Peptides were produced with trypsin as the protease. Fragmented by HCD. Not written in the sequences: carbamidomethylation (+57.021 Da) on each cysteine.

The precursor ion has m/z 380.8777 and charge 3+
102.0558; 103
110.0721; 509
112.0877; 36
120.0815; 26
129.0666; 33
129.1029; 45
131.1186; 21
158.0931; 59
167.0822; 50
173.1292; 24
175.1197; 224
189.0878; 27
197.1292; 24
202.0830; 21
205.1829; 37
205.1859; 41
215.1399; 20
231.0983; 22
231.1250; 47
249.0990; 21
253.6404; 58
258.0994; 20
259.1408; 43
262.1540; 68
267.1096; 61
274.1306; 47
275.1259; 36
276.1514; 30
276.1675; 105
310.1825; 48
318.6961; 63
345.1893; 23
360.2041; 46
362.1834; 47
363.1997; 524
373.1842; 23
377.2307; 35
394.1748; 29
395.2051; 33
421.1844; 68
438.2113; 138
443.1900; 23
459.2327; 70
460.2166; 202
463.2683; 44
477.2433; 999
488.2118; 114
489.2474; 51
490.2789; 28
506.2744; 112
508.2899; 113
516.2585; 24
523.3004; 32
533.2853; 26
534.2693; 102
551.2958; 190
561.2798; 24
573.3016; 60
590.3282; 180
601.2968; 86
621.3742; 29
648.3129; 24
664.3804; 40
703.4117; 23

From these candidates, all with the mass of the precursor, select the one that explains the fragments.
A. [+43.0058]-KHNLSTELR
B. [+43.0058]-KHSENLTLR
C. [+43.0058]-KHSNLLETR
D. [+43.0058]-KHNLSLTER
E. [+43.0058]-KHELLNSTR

E
In terms of matched b and y ions, the counts are 1 for A, 1 for B, 2 for C, 1 for D and 10 for E.

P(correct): 98%
Annotation: y1 (175.1197); y2 (276.1675); y3 (363.1997); y4 (477.2433); y5 (590.3282); y6 (703.4117); b3 (438.2113); b4 (551.2958); b4^2 (276.1514); b5 (664.3804); y1-NH3 (158.0931); y2-NH3 (259.1408); y3-H2O (345.1893); y4-H2O (459.2327); y4-NH3 (460.2166); y5-NH3 (573.3016); b3-NH3 (421.1844); b4-H2O (533.2853); b4-NH3 (534.2693); a4 (523.3004); internal-ST (189.0878); internal-NS (202.0830); internal-HE-H2O (249.0990); internal-HE (267.1096); imm. E (102.0558); imm. H (110.0721); imm. R-NH3 (112.0877)